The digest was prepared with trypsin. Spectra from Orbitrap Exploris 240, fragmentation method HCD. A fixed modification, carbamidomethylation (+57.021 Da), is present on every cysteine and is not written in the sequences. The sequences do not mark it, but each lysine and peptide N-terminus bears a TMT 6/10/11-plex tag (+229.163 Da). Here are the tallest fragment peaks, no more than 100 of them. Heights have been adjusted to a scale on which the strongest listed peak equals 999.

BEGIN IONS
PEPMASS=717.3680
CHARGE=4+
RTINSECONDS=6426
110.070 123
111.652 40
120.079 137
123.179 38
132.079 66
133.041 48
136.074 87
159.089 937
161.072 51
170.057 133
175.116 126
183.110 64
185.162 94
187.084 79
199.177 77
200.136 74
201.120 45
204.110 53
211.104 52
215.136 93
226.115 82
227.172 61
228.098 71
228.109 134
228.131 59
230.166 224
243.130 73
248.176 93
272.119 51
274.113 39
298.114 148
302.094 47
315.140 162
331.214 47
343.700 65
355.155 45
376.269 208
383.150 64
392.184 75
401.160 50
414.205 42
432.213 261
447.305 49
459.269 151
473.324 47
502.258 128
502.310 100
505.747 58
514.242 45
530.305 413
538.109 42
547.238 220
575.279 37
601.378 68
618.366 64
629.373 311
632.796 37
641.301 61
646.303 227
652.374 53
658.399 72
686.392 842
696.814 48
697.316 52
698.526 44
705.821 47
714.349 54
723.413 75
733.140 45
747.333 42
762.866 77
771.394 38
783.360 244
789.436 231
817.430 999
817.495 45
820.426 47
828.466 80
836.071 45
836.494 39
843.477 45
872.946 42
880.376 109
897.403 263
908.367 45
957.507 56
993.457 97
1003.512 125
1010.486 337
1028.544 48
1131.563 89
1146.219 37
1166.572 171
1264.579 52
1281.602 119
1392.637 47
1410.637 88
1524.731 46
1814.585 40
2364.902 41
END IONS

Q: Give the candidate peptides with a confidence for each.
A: TQAVGMWQVLLEDGVLNHVDQER 90%

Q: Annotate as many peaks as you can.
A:
  110.070 Imm-H
  159.089 Imm-W
  175.116 y1
  199.177 int(LL-CO)
  200.136 int(QV-CO)
  215.136 int(LE-CO)
  227.172 int(LL)
  228.131 int(QV)
  230.166 whole tag
  243.130 int(LE)
  272.119 int(DGV)
  302.094 int(EDG)
  315.140 y5-NH3²⁺
  331.214 b1
  392.184 y6²⁺
  401.160 int(EDGV)
  414.205 y3-H2O
  432.213 y3
  459.269 b2
  502.310 a3
  505.747 y8²⁺
  530.305 b3
  547.238 y4
  575.279 y10-NH3²⁺
  601.378 a4
  629.373 b4
  641.301 y11²⁺
  646.303 y5
  658.399 a5
  686.392 b5
  696.814 y12-H2O²⁺
  697.316 y12-NH3²⁺
  705.821 y12²⁺
  783.360 y6
  789.436 a6
  817.430 b6
  880.376 y7-NH3
  897.403 y7
  993.457 y8-NH3
  1003.512 b7
  1010.486 y8
  1131.563 b8
  1166.572 y10
  1264.579 y11-NH3
  1281.602 y11
  1392.637 y12-H2O
  1410.637 y12

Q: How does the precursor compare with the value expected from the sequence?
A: Since the calculated m/z is 717.3734, the error works out to -7.6 ppm.